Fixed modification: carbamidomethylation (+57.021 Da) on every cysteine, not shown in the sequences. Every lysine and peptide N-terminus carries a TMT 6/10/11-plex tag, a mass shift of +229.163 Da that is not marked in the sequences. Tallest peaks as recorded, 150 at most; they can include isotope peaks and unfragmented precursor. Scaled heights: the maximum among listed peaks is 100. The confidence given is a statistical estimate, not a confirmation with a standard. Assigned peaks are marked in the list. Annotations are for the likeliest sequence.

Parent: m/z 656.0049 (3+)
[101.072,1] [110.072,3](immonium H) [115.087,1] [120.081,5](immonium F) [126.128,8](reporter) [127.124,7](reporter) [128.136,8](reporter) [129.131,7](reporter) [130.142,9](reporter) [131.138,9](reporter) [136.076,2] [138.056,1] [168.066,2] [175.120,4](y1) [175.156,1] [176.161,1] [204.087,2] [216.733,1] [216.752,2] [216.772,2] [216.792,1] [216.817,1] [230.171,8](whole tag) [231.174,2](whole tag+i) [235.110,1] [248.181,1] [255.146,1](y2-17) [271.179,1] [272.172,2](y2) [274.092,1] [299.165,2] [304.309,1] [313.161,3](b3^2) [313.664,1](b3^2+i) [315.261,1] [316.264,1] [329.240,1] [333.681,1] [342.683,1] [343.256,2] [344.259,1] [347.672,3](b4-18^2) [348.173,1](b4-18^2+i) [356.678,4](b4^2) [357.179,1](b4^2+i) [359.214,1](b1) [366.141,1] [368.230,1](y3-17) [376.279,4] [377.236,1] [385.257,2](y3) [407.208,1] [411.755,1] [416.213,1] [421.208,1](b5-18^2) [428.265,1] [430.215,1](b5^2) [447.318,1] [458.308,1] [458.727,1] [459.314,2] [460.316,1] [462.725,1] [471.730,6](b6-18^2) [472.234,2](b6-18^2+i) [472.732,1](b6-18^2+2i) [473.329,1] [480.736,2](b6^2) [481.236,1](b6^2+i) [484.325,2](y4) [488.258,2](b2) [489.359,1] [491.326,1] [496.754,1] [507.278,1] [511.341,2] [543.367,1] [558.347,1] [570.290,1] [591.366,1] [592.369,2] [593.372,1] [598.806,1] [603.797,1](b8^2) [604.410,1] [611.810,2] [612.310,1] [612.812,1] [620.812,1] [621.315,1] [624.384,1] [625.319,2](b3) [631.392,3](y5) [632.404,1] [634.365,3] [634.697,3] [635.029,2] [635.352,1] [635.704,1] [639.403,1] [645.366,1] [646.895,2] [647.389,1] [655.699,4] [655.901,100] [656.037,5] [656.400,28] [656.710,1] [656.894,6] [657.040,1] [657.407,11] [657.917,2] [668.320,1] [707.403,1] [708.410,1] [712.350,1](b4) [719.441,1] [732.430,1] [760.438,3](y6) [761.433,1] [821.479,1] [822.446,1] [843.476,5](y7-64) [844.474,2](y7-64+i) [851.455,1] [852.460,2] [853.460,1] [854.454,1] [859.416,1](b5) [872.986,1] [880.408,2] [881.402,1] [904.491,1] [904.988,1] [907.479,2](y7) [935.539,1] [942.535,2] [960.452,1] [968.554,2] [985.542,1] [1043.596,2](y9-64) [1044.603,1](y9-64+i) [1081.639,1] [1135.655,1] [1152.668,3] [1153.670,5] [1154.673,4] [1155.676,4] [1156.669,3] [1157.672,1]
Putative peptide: EEHSFTVM(ox)EFVLPR [0.99]
PTMs: oxidation on M8; Formula: C86[13C]4H137N20[15N]O26S; Share of listed intensity explained: 31%; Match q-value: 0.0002; Order not shown by the fragments: none

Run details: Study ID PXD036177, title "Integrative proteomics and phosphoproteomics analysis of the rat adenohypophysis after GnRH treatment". The biological source of the sample is Rattus norvegicus. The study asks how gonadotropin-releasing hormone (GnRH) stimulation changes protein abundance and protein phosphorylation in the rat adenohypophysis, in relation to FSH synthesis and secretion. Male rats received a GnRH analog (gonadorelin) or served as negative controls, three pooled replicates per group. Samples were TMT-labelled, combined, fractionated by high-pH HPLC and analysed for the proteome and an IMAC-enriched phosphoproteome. The proteins had been digested by trypsin. Instrument = Q Exactive HF; fragmentation = HCD.